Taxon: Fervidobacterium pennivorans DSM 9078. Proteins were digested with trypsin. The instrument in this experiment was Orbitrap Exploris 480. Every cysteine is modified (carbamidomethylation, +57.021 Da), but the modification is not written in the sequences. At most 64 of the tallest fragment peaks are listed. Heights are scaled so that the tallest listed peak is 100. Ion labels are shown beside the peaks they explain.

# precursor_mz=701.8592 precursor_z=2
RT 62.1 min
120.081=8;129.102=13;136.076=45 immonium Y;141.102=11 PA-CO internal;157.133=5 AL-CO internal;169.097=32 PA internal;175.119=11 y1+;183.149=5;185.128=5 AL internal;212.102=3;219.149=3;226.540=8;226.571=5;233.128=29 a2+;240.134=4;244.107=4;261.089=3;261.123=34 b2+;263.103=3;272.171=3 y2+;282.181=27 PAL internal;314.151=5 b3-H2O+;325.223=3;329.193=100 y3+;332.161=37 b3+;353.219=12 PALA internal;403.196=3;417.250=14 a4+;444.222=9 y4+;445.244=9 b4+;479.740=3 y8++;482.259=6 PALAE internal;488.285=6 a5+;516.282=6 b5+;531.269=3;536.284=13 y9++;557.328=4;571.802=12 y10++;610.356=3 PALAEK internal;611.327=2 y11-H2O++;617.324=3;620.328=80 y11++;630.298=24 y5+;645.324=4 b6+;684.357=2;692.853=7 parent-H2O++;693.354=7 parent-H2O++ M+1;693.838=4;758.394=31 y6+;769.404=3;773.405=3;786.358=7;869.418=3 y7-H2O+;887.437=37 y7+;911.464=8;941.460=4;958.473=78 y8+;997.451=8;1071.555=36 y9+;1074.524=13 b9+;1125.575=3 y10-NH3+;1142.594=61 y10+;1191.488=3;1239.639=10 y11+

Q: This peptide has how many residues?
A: Residues: 12.

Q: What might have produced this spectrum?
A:
* YPALAEKWDGPR (almost certain)

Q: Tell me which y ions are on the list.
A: y1, y2, y3, y4, y5, y6, y7, y8, y9, y10 and y11.

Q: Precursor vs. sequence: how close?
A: The deviation from the calculated m/z of 701.8593 is -0.2 ppm.

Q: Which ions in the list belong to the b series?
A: b2, b3, b4, b5, b6 and b9.